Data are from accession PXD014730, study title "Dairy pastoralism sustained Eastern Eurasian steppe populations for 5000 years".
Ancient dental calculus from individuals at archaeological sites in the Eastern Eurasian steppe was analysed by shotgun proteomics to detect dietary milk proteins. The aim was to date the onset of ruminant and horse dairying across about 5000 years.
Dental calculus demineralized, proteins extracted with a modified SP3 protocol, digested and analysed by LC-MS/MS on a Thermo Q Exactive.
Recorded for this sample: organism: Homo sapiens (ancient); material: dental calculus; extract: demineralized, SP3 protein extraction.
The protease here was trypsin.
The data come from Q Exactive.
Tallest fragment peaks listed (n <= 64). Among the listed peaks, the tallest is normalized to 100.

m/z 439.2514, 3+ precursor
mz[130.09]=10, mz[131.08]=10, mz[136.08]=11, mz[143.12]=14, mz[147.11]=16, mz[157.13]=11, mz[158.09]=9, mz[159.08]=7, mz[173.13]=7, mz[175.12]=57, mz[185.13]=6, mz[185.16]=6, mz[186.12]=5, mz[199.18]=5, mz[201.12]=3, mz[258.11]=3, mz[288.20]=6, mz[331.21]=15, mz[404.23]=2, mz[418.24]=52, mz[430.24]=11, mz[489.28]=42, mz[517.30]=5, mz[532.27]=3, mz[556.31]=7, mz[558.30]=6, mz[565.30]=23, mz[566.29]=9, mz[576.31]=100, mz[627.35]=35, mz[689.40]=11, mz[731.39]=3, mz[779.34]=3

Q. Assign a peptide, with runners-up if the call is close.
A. GKEGALALSASGVR
Reliability: confident, 99%

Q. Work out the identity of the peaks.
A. 576.31 y6 | 175.12 y1 | 418.24 y4 | 489.28 y5 | 627.35 b7 | 331.21 y3 | 157.13 AL-CO internal | 689.40 y7 | 131.08 SA-CO internal | 158.09 y1-NH3 | 556.31 b6 | 159.08 SA internal | 173.13 LS-CO internal | 185.13 AL internal | 558.30 y6-H2O | 186.12 b2 | 201.12 LS internal | 258.11 EGA internal